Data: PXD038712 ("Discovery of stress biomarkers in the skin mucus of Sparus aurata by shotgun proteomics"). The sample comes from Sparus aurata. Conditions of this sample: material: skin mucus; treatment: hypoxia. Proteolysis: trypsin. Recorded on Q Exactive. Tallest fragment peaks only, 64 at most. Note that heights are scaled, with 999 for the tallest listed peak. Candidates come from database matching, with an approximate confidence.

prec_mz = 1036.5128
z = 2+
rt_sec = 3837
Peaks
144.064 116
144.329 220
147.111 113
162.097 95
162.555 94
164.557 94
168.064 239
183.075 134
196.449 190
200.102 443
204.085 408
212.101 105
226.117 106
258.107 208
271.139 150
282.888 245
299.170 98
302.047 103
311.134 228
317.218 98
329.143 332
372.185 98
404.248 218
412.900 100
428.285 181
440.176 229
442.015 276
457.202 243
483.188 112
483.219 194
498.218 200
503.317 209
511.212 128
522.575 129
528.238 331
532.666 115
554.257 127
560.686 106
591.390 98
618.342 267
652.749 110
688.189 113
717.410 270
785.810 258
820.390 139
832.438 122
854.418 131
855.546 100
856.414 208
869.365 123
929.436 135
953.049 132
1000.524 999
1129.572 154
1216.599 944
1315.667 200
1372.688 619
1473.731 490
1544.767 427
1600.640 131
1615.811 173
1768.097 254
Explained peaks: 147.111 (y1), 183.075 (b2-NH3), 200.102 (b2), 258.107 (internal-QE), 271.139 (internal-QAA), 311.134 (b3-H2O), 317.218 (y3), 329.143 (b3), 372.185 (internal-QAAT), 404.248 (y4), 440.176 (b4-NH3), 457.202 (b4), 498.218 (internal-PADVD), 503.317 (y5), 511.212 (b5-NH3), 528.238 (b5), 618.342 (y6), 717.410 (y7), 832.438 (y8), 856.414 (b9), 1000.524 (y10), 1129.572 (y11), 1216.599 (y12), 1315.667 (y13), 1372.688 (y14), 1473.731 (y15), 1544.767 (y16), 1615.811 (y17)
Candidate: AQEQAATGVSEPADVDVSAVK (secure)
Formula: C86H142N24O35
Error: +2.0 ppm
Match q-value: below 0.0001
From protein: Large ribosomal subunit protein bL9m (mrpl9, A0A671W1T4)
Stretches of unproven order: A1-Q2, P12-A13, A19-V20